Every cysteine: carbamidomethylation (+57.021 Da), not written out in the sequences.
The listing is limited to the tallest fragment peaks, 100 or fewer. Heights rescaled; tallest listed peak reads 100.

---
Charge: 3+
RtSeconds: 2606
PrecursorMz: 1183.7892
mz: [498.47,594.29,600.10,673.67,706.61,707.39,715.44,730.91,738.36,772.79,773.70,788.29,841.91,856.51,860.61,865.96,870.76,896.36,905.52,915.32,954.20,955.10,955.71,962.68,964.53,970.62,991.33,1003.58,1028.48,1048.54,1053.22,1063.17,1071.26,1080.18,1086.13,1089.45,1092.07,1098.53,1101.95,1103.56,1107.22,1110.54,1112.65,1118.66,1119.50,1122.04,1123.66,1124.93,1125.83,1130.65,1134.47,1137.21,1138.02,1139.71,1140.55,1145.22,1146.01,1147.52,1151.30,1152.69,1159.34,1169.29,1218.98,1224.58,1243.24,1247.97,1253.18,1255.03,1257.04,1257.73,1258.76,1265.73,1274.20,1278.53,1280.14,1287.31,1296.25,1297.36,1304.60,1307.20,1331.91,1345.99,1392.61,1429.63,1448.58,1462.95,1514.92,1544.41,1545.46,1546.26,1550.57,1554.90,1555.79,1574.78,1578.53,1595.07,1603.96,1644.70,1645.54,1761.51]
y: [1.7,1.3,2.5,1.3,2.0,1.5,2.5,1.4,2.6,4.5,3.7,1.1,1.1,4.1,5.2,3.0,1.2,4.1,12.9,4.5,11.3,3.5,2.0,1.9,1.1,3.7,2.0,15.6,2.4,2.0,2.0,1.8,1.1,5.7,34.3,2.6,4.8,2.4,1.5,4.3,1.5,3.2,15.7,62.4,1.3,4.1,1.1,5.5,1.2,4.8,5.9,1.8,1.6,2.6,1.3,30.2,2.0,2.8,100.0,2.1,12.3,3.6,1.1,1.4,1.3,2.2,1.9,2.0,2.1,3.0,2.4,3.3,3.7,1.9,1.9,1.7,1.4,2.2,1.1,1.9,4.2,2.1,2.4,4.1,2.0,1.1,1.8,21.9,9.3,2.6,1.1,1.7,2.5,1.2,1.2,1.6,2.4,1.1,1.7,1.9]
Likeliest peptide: unassigned
Precursor neutral mass: 3548.346 Da

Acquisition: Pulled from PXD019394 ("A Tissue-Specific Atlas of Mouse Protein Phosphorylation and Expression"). The sample derives from Mus musculus. The sample: run type: fraction series; material: testis; extract: phosphopeptides, SCX-IMAC enrichment; fraction: 12. Protease: trypsin. How were the spectra acquired? On LTQ Orbitrap, using CID. Fragment masses are of low resolution, good to about 0.5 m/z.